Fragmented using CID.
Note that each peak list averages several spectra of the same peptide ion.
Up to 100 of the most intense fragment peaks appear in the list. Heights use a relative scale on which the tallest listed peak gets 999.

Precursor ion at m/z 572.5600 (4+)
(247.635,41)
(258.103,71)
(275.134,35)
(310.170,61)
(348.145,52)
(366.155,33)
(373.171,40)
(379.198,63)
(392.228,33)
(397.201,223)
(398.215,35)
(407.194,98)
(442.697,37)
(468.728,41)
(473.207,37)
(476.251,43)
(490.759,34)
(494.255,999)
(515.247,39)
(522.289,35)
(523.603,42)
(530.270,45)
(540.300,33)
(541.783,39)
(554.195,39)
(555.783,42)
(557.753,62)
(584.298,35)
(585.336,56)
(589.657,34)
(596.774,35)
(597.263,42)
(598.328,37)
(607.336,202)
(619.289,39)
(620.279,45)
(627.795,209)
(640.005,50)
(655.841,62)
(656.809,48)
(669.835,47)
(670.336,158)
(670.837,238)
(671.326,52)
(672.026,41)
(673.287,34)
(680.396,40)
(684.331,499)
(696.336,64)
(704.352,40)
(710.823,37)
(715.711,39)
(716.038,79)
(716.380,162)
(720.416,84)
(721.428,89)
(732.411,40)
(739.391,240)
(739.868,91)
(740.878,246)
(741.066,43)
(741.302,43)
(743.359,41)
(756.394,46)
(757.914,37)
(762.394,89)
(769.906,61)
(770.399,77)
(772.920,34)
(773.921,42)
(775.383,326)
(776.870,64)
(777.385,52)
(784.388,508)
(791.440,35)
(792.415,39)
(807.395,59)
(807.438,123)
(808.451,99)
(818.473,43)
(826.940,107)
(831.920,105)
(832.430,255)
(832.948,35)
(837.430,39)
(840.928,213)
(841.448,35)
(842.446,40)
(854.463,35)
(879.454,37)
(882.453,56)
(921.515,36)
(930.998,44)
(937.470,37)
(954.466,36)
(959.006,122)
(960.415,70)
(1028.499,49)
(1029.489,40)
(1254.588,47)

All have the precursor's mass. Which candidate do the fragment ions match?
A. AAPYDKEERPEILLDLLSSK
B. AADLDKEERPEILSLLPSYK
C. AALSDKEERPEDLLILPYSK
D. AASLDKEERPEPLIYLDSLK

The answer is B, AADLDKEERPEILSLLPSYK. Per candidate, the matched b and y ions number 3 for A, 21 for B, 10 for C and 2 for D.

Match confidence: 0.99
Peaks accounted for:
  247.64 y4++
  258.10 b3
  310.17 y2
  348.15 internal-PSY
  373.17 internal-DKE
  379.20 y3-H2O
  397.20 y3
  476.25 y4-H2O
  494.26 y4
  540.30 internal-PEILS
  597.26 b6-NH3
  607.34 y5
  619.29 b11-NH3++
  627.80 b11++
  684.33 b12++
  715.71 y18+++
  716.04 y18+++ iso1
  716.38 y18+++ iso2
  720.42 y6
  739.39 y19+++
  740.88 b13++
  743.36 b7
  772.92 y13++
  775.38 b14-H2O++
  784.39 b14++
  807.44 y7
  808.45 y7 iso1
  831.92 b15-H2O++
  832.43 b15-NH3++
  837.43 y14++
  840.93 b15++
  937.47 b17-NH3++
  959.01 y16++
  1028.50 b9
  1029.49 b9 iso1
  1254.59 b11